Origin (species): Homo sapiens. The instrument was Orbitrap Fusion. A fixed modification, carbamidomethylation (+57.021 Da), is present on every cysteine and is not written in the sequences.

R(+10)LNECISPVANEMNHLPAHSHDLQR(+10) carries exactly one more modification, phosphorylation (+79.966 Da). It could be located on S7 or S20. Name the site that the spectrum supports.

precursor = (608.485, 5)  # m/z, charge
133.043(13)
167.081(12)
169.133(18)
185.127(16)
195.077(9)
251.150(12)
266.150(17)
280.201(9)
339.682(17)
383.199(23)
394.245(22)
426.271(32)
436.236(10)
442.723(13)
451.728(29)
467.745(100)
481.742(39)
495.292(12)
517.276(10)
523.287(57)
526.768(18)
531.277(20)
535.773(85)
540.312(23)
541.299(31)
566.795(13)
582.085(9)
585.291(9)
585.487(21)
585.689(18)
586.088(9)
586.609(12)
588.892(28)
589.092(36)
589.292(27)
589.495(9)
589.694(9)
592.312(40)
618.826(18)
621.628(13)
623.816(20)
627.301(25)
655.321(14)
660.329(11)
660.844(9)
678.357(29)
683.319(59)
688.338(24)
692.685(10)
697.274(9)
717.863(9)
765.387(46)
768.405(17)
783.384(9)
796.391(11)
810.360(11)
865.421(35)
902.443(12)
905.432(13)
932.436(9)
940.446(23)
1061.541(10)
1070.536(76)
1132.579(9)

site: S7 | peptide: R(+10)LNECIS(ph)PVANEMNHLPAHSHDLQR(+10). Supporting ion data: y9^2 at 535.773, y6 at 765.387 and y9 at 1070.536. Fit: S7, not S20.

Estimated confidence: 99%
Labelled peaks: immonium C(cam) = 133.043, y1 = 185.127, int HL = 251.150, b2 = 280.201, y5^2 = 339.682, y6^2 = 383.199, b3 = 394.245, y3 = 426.271, y7-H2O^2 = 442.723, y7^2 = 451.728, b8-H3PO4^2 = 481.742, a4 = 495.292, b4 = 523.287, y9-H2O^2 = 526.768, b9-H3PO4^2 = 531.277, y9^2 = 535.773, y4 = 541.299, b10-H3PO4^2 = 566.795, p-H3PO4^5 = 588.892, p-H3PO4^5 13C = 589.092, p-H3PO4^5 13C2 = 589.292, p-H3PO4^5 13C3 = 589.495, y10^2 = 592.312, b11-H3PO4^2 = 623.816, y16^3 = 627.301, a5 = 655.321, y17^3 = 660.329, y11^2 = 660.844, y5 = 678.357, b5 = 683.319, b12-H3PO4^2 = 688.338, y12^2 = 717.863, y6 = 765.387, y13^2 = 783.384, b7-H3PO4 = 865.421, y7 = 902.443, y16^2 = 940.446, b9-H3PO4 = 1061.541, y9 = 1070.536, b10-H3PO4 = 1132.579